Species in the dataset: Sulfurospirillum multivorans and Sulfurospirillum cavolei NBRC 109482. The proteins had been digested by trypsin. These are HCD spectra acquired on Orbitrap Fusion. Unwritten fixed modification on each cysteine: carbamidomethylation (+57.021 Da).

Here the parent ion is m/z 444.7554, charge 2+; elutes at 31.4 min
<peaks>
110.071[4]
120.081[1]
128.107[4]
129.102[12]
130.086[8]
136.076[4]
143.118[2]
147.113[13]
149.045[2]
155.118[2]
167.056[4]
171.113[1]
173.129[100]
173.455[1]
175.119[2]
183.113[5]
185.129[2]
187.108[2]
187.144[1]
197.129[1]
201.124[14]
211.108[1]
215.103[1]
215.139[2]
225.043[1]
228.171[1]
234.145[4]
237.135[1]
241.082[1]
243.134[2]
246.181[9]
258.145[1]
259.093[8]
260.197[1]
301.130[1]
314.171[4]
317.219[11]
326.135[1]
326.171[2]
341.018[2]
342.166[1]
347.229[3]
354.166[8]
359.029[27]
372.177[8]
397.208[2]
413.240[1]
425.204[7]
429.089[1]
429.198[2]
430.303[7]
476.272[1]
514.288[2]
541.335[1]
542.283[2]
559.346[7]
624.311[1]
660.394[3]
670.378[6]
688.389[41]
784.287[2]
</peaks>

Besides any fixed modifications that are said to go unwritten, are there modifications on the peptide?
No reportable modification.

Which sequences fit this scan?
1) SIEEIAVK - confident, 99%

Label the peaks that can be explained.
m/z 129.102: y1-H2O
m/z 130.086: y1-NH3
m/z 143.118: internal AV-CO
m/z 147.113: y1
m/z 171.113: internal AV
m/z 173.129: a2
m/z 183.113: b2-H2O
m/z 185.129: internal IA
m/z 201.124: b2
m/z 215.139: internal IE-CO
m/z 228.171: y2-H2O
m/z 241.082: internal EE-H2O
m/z 243.134: internal IE
m/z 246.181: y2
m/z 259.093: internal EE
m/z 314.171: internal EIA
m/z 317.219: y3
m/z 354.166: internal IEE-H2O
m/z 372.177: internal IEE
m/z 413.240: internal EIAV
m/z 430.303: y4
m/z 541.335: y5-H2O
m/z 559.346: y5
m/z 670.378: y6-H2O
m/z 688.389: y6

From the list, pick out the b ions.
b2.

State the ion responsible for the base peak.
m/z 173.129 is due to a2, that is, the first 2 residues (SI), charge 1+, minus CO.

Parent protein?
Uncharacterized protein (SMUL_2207, A0AA86AMD3, Sulfurospirillum multivorans), residues 201 to 208.

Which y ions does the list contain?
y1, y2, y3, y4, y5 and y6.